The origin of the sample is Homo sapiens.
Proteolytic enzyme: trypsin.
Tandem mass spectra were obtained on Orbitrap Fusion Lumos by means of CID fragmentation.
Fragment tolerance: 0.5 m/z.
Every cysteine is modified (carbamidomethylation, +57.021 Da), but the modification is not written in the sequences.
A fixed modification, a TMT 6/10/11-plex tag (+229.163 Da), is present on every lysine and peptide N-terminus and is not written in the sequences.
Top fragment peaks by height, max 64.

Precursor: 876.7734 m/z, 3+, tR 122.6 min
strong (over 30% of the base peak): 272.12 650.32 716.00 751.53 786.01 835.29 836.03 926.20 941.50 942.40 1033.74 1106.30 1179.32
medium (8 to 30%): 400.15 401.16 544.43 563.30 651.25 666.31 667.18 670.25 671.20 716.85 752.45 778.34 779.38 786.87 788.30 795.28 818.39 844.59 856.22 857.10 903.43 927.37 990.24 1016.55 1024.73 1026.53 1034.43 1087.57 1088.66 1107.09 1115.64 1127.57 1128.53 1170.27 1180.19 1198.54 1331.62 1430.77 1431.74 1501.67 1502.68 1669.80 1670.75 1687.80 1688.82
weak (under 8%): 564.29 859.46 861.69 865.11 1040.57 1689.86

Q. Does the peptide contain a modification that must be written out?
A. No reportable modification.

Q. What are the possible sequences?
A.
  GCELVDLADEVASVYQSYQPR	99%

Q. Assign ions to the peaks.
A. 272.12 y2, 400.15 y3, 563.30 y4, 650.32 y5, 778.34 y6, 941.50 y7, 1040.57 y8, 1127.57 y9, 1198.54 y10, 788.30 b5, 903.43 b6, 1016.55 b7, 1087.57 b8, 544.43 b8++, 1331.62 b10, 666.31 b10++, 1430.77 b11, 716.00 b11++, 1501.67 b12, 751.53 b12++, 795.28 b13++, 1687.80 b14, 844.59 b14++, 926.20 b15++, 990.24 b16++, 1033.74 b17++, 1179.32 b19++, 786.01 b13-H2O++, 1669.80 b14-H2O, 835.29 b14-H2O++, 1024.73 b17-H2O++, 1106.30 b18-H2O++, 1170.27 b19-H2O++, 401.16 y3 isotope, 651.25 y5 isotope, 779.38 y6 isotope, 942.40 y7 isotope, 1088.66 b8 isotope, 1128.53 y9 isotope, 1431.74 b11 isotope, 1502.68 b12 isotope, 1670.75 b14-H2O isotope, 1688.82 b14 isotope

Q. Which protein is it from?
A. Mitochondrial antiviral-signaling protein (MAVS, Q7Z434), residues 78 to 98.

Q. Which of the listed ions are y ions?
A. y2, y3, y4, y5, y6, y7, y8, y9 and y10.